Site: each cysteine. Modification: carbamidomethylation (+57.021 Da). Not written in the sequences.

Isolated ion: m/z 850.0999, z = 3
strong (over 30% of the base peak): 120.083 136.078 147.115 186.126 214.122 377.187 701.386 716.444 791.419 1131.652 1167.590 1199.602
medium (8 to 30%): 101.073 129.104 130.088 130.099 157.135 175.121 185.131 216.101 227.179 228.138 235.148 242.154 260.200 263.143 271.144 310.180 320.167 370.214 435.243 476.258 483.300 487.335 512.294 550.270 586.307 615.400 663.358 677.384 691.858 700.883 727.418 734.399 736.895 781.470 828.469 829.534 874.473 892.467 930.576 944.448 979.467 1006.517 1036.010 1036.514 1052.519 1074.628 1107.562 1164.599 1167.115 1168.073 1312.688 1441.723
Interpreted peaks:
175.121: y1
435.243: y3
550.270: y4
663.358: y5
734.399: y6
791.419: y7
892.467: y8
1006.517: y9
1107.562: y10
228.138: b2
677.384: b6
1052.519: b9
1199.602: b10
1312.688: b11
1441.723: b12
727.418: y7-64
828.469: y8-64
242.154: internal GAI
101.073: Q immonium
120.083: F immonium
136.078: Y immonium
Best candidate: LNLQAHPYDFIETNTGAIDM(+15.99)IR
Chance of being right: 99%
Modified residues: oxidation on M20
Formula: C112H174N30O36S
Precursor mass error: +13.8 ppm
Explained intensity: 35%
Bond coverage: 14 of 21
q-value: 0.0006
Protein's organism: Brochothrix thermosphacta
Neutral mass: 2547.278 Da

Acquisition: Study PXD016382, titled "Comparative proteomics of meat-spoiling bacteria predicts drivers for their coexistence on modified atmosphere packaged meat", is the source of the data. The protein sample was treated with trypsin for digestion. For these measurements the instrument was Q Exactive HF-X and fragmentation was done by HCD.